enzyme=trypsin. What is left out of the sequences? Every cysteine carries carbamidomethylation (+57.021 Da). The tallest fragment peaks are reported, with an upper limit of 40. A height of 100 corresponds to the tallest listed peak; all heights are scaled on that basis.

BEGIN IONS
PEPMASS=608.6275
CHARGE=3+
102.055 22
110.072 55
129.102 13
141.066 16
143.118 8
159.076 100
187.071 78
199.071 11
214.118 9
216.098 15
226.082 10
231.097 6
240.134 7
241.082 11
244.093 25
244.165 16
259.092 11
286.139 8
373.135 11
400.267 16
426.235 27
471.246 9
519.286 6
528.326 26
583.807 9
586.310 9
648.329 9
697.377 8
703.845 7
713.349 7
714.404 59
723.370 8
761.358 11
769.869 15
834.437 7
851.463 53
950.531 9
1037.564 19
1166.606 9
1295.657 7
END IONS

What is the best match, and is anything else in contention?
DAVNEEESVHWQRPK
Match confidence: confident, 99%

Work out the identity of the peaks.
m/z 102.055: imm E
m/z 110.072: imm H
m/z 129.102: y1-H2O
m/z 159.076: a2
m/z 187.071: b2
m/z 214.118: int VN
m/z 216.098: int NE-CO
m/z 226.082: int NE-H2O
m/z 231.097: int EE-CO
m/z 241.082: int EE-H2O
m/z 244.093: int NE
m/z 244.165: y2
m/z 259.092: int EE
m/z 286.139: b3
m/z 373.135: int NEE
m/z 400.267: y3
m/z 426.235: y6 2+
m/z 471.246: int WQR
m/z 519.286: y8 2+
m/z 528.326: y4
m/z 583.807: y9 2+
m/z 648.329: y10 2+
m/z 697.377: y5-NH3
m/z 703.845: y11-H2O 2+
m/z 714.404: y5
m/z 761.358: y12-NH3 2+
m/z 769.869: y12 2+
m/z 834.437: y6-NH3
m/z 851.463: y6
m/z 950.531: y7
m/z 1037.564: y8
m/z 1166.606: y9
m/z 1295.657: y10

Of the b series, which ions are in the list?
b2 and b3.

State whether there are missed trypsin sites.
No missed sites.